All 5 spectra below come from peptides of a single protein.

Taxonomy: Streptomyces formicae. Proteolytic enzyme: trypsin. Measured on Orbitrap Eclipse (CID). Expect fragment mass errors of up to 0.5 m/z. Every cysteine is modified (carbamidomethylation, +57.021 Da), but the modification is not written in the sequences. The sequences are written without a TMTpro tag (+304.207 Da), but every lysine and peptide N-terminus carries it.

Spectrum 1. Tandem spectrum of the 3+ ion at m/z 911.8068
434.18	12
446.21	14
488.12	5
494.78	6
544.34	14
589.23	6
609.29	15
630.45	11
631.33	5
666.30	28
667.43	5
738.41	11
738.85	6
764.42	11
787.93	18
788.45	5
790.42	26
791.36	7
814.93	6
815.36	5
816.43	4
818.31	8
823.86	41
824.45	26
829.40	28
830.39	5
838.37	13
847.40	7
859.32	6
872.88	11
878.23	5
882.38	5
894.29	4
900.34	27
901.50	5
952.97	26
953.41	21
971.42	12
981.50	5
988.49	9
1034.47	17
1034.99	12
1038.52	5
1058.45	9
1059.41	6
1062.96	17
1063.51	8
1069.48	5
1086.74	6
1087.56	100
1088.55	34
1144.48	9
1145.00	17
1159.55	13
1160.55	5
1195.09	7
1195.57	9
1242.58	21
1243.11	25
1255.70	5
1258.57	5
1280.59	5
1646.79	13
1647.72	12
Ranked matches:
1. EPVSVDGVPAGYVTSAAYGYTLGR (99%)
Ions assigned: b8 at 1087.56, y16++ at 823.86, b8 isotope at 1088.55, y6 at 666.30, y7 at 829.40, y8 at 900.34, b17++ at 952.97, b22-H2O++ at 1242.58, b13++ at 787.93, b20++ at 1145.00, b18++ at 1034.47, b19++ at 1062.96, y5 at 609.29, y4 at 446.21, b8++ at 544.34, b14++ at 838.37, y11 at 1159.55, y16 at 1646.79, y16 isotope at 1647.72, y9 at 971.42, b1 at 434.18, b15-H2O++ at 872.88, b12++ at 738.41, y10 at 1058.45, b21++ at 1195.57, b7 at 988.49, y16-H2O++ at 814.93, y10 isotope at 1059.41, y8 isotope at 901.50, b10 at 1255.70, y11 isotope at 1160.55, y12 at 1258.57, b23++ at 1280.59, y6 isotope at 667.43, b8-H2O at 1069.48, y7 isotope at 830.39

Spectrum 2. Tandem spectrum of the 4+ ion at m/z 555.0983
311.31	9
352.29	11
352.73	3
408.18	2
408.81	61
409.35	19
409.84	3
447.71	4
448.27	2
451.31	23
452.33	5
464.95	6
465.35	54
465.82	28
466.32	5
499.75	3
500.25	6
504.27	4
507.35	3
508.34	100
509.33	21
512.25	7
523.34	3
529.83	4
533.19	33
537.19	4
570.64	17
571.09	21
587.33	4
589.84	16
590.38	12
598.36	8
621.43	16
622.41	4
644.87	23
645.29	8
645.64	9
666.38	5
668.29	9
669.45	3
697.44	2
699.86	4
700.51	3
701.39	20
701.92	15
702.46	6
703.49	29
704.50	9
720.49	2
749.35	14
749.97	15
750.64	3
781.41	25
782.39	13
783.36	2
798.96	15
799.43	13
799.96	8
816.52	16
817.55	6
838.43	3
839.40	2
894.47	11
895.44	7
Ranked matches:
1. LTALLLDDPAAVVLGK (99%)
Ions assigned: y2 at 508.34, b5++ at 408.81, b6++ at 465.35, b4 at 703.49, y10++ at 644.87, y1 at 451.31, y2 isotope at 509.33, y11++ at 701.39, y3 at 621.43, b5 at 816.52, b13++ at 798.96, b3 at 590.38, b4 isotope at 704.50, y3++ at 311.31, b5 isotope at 817.55, y1 isotope at 452.33, y9++ at 587.33, b11++ at 699.86, y8++ at 529.83, y3 isotope at 622.41, y4 at 720.49

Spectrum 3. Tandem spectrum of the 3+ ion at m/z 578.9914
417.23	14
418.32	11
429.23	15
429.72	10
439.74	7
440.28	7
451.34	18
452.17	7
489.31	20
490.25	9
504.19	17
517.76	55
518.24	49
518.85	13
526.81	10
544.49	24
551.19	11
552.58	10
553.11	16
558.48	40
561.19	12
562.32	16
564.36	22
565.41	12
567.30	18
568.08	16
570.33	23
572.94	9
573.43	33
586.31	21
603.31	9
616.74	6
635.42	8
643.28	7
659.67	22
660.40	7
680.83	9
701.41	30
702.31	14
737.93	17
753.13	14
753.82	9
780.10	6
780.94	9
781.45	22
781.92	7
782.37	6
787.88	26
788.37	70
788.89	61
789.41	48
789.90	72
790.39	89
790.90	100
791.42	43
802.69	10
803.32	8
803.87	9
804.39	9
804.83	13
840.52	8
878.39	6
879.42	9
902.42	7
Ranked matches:
1. LAPDRFQVGANSR (99%)
Ions assigned: y9++ at 517.76, b4 at 701.41, b3 at 586.31, b2 at 489.31, y5 at 504.19, b5++ or y4-H2O at 429.23, b4 isotope at 702.31, y6 at 603.31, b12++ at 780.94, b2 isotope at 490.25, b5-NH3 at 840.52, y8++ at 439.74, y8 at 878.39

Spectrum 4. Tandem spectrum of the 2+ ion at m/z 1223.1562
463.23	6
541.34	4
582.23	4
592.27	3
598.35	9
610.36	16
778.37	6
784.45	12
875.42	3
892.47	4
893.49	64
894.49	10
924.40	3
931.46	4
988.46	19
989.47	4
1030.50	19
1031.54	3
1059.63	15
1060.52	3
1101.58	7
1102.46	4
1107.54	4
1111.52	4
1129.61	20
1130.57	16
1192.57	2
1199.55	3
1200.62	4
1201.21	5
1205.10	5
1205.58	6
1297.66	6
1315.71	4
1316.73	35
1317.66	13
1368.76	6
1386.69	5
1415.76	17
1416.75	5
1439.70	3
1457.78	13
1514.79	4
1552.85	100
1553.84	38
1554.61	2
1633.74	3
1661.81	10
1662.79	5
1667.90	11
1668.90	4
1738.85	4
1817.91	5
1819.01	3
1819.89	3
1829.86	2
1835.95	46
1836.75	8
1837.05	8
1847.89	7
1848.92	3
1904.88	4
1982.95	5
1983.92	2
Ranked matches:
1. GTFPADHVVSAAGFWGPVIGR (99%)
Ions assigned: y15 at 1552.85, b6 at 893.49, y18 at 1835.95, y15 isotope at 1553.84, y13 at 1316.73, b8 at 1129.61, y9 at 988.46, b7 at 1030.50, y14 at 1415.76, b3 at 610.36, y11 at 1130.57, y10 at 1059.63, y13 isotope at 1317.66, b12 at 1457.78, y7 at 784.45, y16 at 1667.90, b14 at 1661.81, b6 isotope at 894.49, y6 at 598.35, b15 at 1847.89, a8 at 1101.58, b2 at 463.23, b11-H2O at 1368.76, b5 at 778.37, b10-H2O at 1297.66, y14 isotope at 1416.75, b11 at 1386.69, y19 at 1982.95, y18-H2O at 1817.91, b14 isotope at 1662.79, y16 isotope at 1668.90, y9 isotope at 989.47, y17 at 1738.85, y8 at 931.46, b16 at 1904.88, b10 at 1315.71, a3 at 582.23, b8-H2O at 1111.52, y5 at 541.34, b13 at 1514.79, b19++ at 1107.54, b3-H2O at 592.27, a15 at 1819.89, b6-H2O at 875.42, b15 isotope at 1848.92, y10 isotope at 1060.52, b7 isotope at 1031.54, y12-H2O at 1199.55, b12-H2O at 1439.70, b15-H2O at 1829.86

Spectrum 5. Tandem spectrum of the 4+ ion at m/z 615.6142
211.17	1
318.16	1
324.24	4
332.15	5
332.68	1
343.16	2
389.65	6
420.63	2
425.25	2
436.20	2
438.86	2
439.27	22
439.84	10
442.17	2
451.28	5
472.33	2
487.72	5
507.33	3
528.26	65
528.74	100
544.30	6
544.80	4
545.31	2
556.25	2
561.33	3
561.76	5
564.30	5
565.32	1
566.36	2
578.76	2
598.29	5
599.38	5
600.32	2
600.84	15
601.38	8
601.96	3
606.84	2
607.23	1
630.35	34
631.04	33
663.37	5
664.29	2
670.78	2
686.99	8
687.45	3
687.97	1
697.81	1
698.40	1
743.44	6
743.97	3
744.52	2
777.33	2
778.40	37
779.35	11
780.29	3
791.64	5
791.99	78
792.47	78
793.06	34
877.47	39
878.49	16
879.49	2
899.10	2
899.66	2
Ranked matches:
1. MAGVDVPLLPLAHQYVK (99%)
Ions assigned: y11+++ at 528.74, y11++ at 791.99, b6 at 877.47, b5 at 778.40, y8++ at 630.35, b6++ at 439.27, b6 isotope at 878.49, b9++ at 600.84, b5 isotope at 779.35, y9++ at 686.99, b8++ at 544.30, y10++ at 743.44, y1 at 451.28, b3 at 564.30, b4 at 663.37, b2 at 507.33, b1 at 436.20, b4 isotope at 664.29, b3 isotope at 565.32

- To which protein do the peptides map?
  Dimethylglycine oxidase (KY5_1140, A0A291Q3R3).

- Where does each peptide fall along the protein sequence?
  GTFPADHVVSAAGFWGPVIGR (199-219), MAGVDVPLLPLAHQYVK (220-236), LAPDRFQVGANSR (557-569), LTALLLDDPAAVVLGK (734-749), EPVSVDGVPAGYVTSAAYGYTLGR (750-773).

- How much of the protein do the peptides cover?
  That is 91 of 817 residues, so 11%.